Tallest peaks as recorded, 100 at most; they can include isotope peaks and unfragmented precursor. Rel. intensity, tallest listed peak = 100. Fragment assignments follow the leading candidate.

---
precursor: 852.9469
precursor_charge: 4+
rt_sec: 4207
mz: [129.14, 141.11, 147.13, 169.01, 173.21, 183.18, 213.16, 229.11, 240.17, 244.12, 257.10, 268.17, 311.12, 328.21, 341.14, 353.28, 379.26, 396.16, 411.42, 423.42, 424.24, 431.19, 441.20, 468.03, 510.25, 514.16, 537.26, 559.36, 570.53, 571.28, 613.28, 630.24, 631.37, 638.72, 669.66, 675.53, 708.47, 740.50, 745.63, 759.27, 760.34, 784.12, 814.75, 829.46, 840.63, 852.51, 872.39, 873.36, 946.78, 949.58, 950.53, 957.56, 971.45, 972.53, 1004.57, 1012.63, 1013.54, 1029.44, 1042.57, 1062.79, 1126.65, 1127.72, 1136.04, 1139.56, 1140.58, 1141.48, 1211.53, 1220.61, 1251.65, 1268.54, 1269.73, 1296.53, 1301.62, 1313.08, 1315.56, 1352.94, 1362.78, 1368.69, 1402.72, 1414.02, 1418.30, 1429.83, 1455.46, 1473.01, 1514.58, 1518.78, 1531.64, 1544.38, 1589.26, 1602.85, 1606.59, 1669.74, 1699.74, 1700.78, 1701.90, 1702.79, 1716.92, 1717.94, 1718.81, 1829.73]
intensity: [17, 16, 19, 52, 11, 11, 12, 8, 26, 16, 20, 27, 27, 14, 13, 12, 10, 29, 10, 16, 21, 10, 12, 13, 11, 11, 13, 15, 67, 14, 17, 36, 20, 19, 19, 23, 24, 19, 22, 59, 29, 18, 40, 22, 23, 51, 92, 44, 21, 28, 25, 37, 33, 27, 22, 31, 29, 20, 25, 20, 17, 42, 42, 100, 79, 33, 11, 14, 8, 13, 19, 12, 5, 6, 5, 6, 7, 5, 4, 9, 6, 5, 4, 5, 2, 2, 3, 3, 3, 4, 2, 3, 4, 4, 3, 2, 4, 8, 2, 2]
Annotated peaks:
- 147.13: y1 +K
- 431.19: y4 +NAV
- 559.36: y5 +Q
- 630.24: y6 +A
- 759.27: y7 +E
- 872.39: y8 +I
- 971.45: y9 +V
- 1042.57: y10 +A
- 1139.56: y11 +P
- 570.53: y11 2+
- 1268.54: y12 +E
- 257.10: b2 +QQ
- 328.21: b3 +A
- 441.20: b4 +I
- 957.56: b17 2+
- 638.72: b17 3+
- 1136.04: b20 2+ +QVE
- 613.28: y6-NH3
- 1251.65: y12-NH3
- 311.12: b3-NH3
- 537.26: b5-NH3
- 1296.53: b12-NH3
- 1012.63: b18-H2O 2+
- 1126.65: b20-H2O 2+
- 129.14: b2 2+ or y1-H2O
- 229.11: y2-NH3 or a2
- 760.34: y7 iso1
- 873.36: y8 iso1
- 1140.58: y11 iso1
First choice: QQAIIADKQMSVKEDLDQVEPAVIEAQNAVK, 99%
Calculated mass: 3407.7606 Da; Error: -0.6 ppm; Explained intensity: 47%; Bond coverage: 14 of 30; Neutral mass: 3407.758 Da; Residues the ladder does not order: I5-D17, Q18-V19, N28-V30

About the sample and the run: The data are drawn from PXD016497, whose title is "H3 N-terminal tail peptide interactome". Biological source: Xenopus laevis. Experimental condition: material: egg extract; extract: biotinylated H3.3 N-terminal tail peptide pull-down, streptavidin beads. The peptides result from digestion with trypsin. Fragmentation by HCD; spectra measured on Orbitrap Fusion. Fragment masses are of low resolution, good to about 0.5 m/z.